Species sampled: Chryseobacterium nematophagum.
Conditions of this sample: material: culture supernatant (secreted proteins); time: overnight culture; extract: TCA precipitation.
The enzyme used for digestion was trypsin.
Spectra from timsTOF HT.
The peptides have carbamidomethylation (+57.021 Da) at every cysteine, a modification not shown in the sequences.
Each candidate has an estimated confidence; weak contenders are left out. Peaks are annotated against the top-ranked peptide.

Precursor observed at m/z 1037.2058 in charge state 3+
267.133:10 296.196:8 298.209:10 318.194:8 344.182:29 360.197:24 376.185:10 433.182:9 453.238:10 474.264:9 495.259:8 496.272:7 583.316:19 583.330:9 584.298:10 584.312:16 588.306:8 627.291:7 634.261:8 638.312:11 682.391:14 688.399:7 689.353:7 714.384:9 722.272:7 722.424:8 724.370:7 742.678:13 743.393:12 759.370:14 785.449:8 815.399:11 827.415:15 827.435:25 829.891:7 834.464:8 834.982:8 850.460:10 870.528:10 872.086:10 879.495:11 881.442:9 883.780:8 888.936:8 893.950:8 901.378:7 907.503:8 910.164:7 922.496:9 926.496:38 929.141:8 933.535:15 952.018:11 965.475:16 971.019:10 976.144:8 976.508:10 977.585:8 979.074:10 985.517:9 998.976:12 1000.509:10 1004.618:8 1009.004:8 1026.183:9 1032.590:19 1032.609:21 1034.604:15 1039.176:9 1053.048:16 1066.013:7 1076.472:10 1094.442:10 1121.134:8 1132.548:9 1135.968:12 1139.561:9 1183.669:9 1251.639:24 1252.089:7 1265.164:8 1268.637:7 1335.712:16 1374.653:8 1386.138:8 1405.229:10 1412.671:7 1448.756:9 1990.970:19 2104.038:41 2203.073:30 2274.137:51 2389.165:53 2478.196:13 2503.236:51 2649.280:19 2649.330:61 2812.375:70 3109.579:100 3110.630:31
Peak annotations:
* 1990.970 = y17
* 2104.038 = y18 +L
* 2203.073 = y19 +V
* 2274.137 = y20 +A
* 2389.165 = y21 +D
* 1251.639 = y22^2 +L
* 2649.330 = y23 +F
* 2812.375 = y24 +Y
* 298.209 = b3 +LAI
* 907.503 = b8
* 1335.712 = b12
* 627.291 = y11-18^2
* 879.495 = a8
* 3109.579 = precursor
* 376.185 = internal-FLD
* 495.259 = internal-AIYF
Leading candidate: LAIYFLDAVLSEFIDKTEGNYYLQGAR, probability 90%
Elemental formula: C145H217N33O43
Monoisotopic mass: 3108.5808 Da
Bond coverage: 9 of 26
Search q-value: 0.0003
Neutral mass: 3108.596 Da
Order not shown by the fragments: L1-I3, S11-E12, F13-R27